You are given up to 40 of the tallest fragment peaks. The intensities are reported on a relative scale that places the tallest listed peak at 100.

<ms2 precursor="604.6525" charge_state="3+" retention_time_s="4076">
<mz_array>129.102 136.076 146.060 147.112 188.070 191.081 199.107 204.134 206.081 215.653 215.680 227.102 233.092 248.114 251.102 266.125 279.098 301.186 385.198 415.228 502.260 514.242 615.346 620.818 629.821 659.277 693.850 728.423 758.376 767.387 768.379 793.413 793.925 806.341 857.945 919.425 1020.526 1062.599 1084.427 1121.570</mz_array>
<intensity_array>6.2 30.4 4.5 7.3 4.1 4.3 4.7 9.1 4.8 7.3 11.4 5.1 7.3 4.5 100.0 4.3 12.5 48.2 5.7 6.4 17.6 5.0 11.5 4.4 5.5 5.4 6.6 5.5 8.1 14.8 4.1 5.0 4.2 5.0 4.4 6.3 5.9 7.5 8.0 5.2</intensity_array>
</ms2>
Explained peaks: 1062.599 is y9 | 793.413 is y14^2 | 857.945 is y15^2 +E | 227.102 is b2 +PE | 199.107 is a2
Top hit: PEASVEHPEAVLQLHR
Estimated confidence: very low, 35%
Also possible: something unlisted [medium, 65%]
Observed mass: 1810.936 Da

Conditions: Digested with trypsin. Spectra from Q Exactive HF-X, fragmentation method HCD.